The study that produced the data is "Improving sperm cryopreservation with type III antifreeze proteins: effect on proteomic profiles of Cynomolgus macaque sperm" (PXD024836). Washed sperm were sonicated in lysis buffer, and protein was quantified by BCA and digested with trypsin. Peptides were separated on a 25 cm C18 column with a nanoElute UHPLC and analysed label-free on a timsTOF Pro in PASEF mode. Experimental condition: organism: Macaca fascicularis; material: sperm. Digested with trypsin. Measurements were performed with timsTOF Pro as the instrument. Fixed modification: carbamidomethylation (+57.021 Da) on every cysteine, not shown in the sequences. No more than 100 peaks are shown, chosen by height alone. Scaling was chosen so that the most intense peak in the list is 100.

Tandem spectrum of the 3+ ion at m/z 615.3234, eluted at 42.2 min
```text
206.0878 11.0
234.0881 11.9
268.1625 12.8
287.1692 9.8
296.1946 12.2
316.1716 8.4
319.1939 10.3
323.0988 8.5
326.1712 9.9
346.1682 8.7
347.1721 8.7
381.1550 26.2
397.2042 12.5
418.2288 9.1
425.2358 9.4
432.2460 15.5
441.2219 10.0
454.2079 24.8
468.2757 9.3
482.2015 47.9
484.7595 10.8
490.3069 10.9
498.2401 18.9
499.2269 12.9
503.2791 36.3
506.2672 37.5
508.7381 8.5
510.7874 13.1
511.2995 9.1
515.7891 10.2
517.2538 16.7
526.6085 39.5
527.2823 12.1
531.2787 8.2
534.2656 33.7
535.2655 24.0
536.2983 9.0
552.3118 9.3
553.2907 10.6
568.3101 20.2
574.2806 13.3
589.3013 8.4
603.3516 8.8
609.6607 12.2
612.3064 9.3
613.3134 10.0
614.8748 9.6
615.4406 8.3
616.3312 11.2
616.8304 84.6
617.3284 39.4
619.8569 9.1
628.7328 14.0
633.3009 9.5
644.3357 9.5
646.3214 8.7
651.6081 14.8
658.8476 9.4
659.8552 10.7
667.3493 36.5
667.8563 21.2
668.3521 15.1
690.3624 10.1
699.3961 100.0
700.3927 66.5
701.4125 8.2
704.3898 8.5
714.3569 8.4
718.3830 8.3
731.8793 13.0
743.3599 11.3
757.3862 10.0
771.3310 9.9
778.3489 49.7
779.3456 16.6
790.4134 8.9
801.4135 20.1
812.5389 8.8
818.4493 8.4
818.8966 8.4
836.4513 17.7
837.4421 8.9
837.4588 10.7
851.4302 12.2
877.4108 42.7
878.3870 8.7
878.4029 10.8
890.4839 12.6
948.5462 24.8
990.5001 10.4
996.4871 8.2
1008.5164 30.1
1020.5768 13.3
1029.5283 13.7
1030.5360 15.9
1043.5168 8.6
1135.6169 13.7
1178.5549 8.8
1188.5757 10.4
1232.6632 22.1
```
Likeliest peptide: unidentified